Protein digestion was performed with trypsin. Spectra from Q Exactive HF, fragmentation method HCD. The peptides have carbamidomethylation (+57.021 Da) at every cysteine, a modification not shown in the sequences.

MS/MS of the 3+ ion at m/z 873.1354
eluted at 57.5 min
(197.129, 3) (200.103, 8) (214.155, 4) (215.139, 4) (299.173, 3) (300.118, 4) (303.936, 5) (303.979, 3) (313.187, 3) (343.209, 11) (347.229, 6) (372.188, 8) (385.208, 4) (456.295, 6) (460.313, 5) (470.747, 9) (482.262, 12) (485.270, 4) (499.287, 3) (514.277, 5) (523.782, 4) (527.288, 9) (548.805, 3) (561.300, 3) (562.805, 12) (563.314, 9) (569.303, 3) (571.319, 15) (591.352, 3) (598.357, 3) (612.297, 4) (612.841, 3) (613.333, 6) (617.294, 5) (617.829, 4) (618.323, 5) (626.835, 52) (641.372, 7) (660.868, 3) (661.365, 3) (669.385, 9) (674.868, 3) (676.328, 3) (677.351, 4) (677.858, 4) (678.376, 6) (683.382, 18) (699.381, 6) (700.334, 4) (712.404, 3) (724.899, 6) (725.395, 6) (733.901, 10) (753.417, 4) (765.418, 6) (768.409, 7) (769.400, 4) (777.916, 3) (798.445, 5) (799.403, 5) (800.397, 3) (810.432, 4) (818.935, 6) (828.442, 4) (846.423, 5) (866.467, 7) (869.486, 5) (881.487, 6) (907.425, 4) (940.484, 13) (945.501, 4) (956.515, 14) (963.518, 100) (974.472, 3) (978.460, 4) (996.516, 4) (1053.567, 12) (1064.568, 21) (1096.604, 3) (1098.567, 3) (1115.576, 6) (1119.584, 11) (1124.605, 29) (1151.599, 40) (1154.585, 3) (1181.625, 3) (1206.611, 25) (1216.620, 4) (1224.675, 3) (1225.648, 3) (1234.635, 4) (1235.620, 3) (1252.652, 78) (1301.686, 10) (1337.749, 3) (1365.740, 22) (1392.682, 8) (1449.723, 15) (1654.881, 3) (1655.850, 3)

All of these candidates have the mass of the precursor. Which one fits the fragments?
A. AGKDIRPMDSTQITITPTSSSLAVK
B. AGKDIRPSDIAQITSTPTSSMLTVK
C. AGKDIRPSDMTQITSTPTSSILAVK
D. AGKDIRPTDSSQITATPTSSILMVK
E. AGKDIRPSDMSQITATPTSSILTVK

It is B, AGKDIRPSDIAQITSTPTSSMLTVK.

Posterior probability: 99%
Fragment ions:
| m/z | ion |
|---|---|
| 347.229 | y3 |
| 460.313 | y4 |
| 591.352 | y5 |
| 765.418 | y7 |
| 866.467 | y8 |
| 963.518 | y9 |
| 482.262 | y9^2+ |
| 1064.568 | y10 |
| 1151.599 | y11 |
| 372.188 | b4 |
| 485.270 | b5 |
| 641.372 | b6 |
| 940.484 | b9 |
| 470.747 | b9^2+ |
| 1053.567 | b10 |
| 527.288 | b10^2+ |
| 1124.605 | b11 |
| 562.805 | b11^2+ |
| 1252.652 | b12 |
| 626.835 | b12^2+ |
| 1365.740 | b13 |
| 683.382 | b13^2+ |
| 733.901 | b14^2+ |
| 1654.881 | b16 |
| 661.365 | y6-NH3 |
| 945.501 | y9-H2O |
| 523.782 | y10-H2O^2+ |
| 617.829 | b12-H2O^2+ |
| 618.323 | b12-NH3^2+ |
| 674.868 | b13-NH3^2+ |
| 724.899 | b14-H2O^2+ |
| 725.395 | b14-NH3^2+ |
| 768.409 | b15-H2O^2+ |
| 818.935 | b16-H2O^2+ |
| 1096.604 | a11 |
| 1224.675 | a12 |
| 1337.749 | a13 |
| 197.129 | int(IT-H2O) |
| 200.103 | int(AQ) |
| 215.139 | int(IT) |
| 300.118 | int(PSD) |
| 313.187 | int(IAQ) |
| 612.297 | int(PSDIAQ) |
| 617.294 | int(PTSSML) |